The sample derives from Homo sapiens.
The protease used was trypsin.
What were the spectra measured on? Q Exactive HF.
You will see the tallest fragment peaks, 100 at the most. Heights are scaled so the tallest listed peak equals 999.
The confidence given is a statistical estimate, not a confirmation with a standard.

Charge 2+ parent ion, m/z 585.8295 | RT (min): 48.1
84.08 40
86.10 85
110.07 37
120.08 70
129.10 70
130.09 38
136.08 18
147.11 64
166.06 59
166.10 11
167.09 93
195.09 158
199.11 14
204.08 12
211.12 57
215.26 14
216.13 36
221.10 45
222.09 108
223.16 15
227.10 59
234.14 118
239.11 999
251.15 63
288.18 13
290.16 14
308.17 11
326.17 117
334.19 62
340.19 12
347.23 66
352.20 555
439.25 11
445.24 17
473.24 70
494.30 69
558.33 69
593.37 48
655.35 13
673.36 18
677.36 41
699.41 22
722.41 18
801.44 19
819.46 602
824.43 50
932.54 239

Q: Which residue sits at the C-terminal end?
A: Lysine, written K.

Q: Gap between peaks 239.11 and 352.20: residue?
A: That is a gap of 113.09, so it matches leucine or isoleucine (L/I) (residue mass 113.08).

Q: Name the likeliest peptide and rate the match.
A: THLPEVFLSK (0.99)

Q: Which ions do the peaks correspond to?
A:
m/z 84.08: immonium K-NH3
m/z 86.10: immonium L/I
m/z 110.07: immonium H
m/z 120.08: immonium F
m/z 129.10: y1-H2O
m/z 130.09: y1-NH3
m/z 147.11: y1
m/z 199.11: internal PE-CO
m/z 211.12: a2
m/z 216.13: y2-H2O
m/z 221.10: b2-H2O
m/z 223.16: internal HL-CO
m/z 227.10: internal PE
m/z 234.14: y2
m/z 239.11: b2
m/z 251.15: internal HL
m/z 288.18: y5-H2O++
m/z 326.17: internal PEV
m/z 334.19: b3-H2O
m/z 340.19: internal LPE
m/z 347.23: y3
m/z 352.20: b3
m/z 439.25: internal LPEV
m/z 473.24: internal PEVF
m/z 494.30: y4
m/z 593.37: y5
m/z 673.36: internal PEVFLS
m/z 677.36: b6
m/z 722.41: y6
m/z 801.44: y7-H2O
m/z 819.46: y7
m/z 824.43: b7
m/z 932.54: y8

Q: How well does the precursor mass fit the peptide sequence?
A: Using the theoretical m/z of 585.8295, one obtains an error of 0.0 ppm.

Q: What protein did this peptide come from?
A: Vitamin D-binding protein (GC, P02774), residues 354 to 363.